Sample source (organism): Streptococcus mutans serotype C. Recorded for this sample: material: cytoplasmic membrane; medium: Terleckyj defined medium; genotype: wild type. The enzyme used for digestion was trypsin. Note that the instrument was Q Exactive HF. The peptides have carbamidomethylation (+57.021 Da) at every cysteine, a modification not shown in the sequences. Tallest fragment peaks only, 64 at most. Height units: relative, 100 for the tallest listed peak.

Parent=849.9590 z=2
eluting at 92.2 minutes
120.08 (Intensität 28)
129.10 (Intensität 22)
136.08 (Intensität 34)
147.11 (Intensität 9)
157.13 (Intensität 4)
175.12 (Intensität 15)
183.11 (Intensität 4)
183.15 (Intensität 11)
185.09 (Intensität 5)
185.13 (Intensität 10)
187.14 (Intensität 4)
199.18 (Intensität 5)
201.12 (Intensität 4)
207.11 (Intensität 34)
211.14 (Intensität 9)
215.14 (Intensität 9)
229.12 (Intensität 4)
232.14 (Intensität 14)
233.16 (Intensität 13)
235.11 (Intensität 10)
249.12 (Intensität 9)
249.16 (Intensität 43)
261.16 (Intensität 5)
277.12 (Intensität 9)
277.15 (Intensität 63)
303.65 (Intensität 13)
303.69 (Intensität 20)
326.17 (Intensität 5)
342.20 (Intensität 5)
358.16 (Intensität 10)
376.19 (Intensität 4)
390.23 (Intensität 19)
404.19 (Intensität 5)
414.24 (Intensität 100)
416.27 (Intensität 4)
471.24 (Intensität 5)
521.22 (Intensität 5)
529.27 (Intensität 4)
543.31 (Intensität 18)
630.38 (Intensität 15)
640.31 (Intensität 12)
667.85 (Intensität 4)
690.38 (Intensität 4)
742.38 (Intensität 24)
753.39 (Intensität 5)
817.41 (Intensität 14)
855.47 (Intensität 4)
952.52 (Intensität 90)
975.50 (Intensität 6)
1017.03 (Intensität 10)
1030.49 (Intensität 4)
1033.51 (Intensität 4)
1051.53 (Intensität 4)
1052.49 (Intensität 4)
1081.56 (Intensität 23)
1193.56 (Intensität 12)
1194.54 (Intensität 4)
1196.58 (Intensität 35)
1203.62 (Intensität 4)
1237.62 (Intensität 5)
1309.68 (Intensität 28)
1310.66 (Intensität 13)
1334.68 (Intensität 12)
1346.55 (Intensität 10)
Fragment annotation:
414.24  y(4)
952.52  y(10)
277.15  b(2)
249.16  a(2)
1196.58  y(12)
136.08  imm(Y)
1309.68  y(13)
742.38  y(8)
1081.56  y(11)
390.23  b(3)
175.12  y(1)
183.15  internal PI-CO
358.16  internal LDE
211.14  internal PI
342.20  internal ILD
471.24  internal ILDE
229.12  internal LD
855.47  y(9)
201.12  internal LD-CO
529.27  y(5)
Top candidate: LYILDEPIGGVDPAAR (near certain)
PTMs: none
Bond coverage: 10 of 15
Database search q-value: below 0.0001
Protein: ABC transporter ATP-binding protein (IGS65_002335, A0AAX1K3Q0)
Location: 151-166
Measured neutral mass: 1697.903 Da
Stretches of unproven order: L1-Y2, G9-V11, P13-A15